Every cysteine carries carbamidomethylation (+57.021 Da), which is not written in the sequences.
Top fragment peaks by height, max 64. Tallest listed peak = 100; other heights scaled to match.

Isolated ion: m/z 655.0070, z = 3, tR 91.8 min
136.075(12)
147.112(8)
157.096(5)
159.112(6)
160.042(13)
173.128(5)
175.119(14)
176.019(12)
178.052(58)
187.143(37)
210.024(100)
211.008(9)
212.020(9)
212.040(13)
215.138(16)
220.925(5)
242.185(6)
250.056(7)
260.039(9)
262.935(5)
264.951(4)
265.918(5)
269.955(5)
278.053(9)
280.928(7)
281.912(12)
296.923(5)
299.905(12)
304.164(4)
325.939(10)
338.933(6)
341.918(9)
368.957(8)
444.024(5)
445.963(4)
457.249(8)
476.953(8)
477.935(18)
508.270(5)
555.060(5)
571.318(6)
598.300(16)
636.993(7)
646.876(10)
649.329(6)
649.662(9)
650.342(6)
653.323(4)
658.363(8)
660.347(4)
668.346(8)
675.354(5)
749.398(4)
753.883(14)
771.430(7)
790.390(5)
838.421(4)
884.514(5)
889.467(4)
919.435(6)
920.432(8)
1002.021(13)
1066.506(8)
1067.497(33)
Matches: {"GKRDNRVAYMNPIAMAR": "90%"}
PTMs: none; Formula: C82H139N29O23S2; Calculated monoisotopic mass: 1962.0040 Da; Intensity explained: 13%; Bonds covered: 5 of 16; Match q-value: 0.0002
Peak annotations: 136.08 -> imm(Y), 175.12 -> y1, 457.25 -> b4, 649.33 -> prec-NH3^3+, 649.66 -> prec-NH3^3+ M+1, 653.32 -> b11^2+, 658.36 -> y6, 749.40 -> b13-H2O^2+, 753.88 -> y13^2+, 889.47 -> y15^2+, 1066.51 -> y9

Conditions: Organisms in this study: Homo sapiens and Mus musculus. Digestion: trypsin. The spectra were recorded on Q Exactive.